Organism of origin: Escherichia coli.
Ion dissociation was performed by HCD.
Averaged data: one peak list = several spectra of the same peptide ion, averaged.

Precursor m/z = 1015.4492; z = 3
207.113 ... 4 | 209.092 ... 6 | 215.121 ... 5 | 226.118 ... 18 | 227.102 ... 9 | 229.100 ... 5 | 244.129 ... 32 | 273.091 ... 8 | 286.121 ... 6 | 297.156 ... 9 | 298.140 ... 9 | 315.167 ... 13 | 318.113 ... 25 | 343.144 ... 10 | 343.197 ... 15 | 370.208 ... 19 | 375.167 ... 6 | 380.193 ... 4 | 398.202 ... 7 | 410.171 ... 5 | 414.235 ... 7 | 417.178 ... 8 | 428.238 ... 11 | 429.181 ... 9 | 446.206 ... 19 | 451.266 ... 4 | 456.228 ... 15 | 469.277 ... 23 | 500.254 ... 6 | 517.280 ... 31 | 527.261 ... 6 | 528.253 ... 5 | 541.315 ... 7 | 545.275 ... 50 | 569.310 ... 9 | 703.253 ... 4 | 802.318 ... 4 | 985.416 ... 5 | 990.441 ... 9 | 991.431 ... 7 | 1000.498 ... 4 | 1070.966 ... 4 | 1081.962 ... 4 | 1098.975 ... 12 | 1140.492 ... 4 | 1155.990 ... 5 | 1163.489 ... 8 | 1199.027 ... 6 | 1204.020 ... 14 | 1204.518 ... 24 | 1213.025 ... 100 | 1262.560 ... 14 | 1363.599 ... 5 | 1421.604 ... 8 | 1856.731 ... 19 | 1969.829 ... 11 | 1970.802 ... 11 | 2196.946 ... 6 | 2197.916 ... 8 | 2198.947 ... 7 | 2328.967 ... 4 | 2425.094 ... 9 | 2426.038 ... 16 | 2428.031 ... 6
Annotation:
b2 +KD	244.129
b3 +A	315.167
b4 +M	446.206
b5 +V	545.275
b10	1000.498
y18-H2O	2196.946
y18-NH3	2197.916
y18-H2O++	1098.975
b2-H2O	226.118
b2-NH3	227.102
b3-H2O	297.156
b3-NH3	298.140
b4-NH3	429.181
b5-H2O	527.261
b5-NH3	528.253
a5	517.280
internal-PMG	286.121
internal-DAM	318.113
internal-PMGG	343.144
internal-FFD	410.171
internal-DAMV	417.178
internal-PMGGL	456.228
internal-PMGGLL	569.310
y18-NH3 isotope	2198.947
Hits:
1) KDAMVPMGGLLC(+57.02)M(+15.99)KDDSFFDVYTECR [low]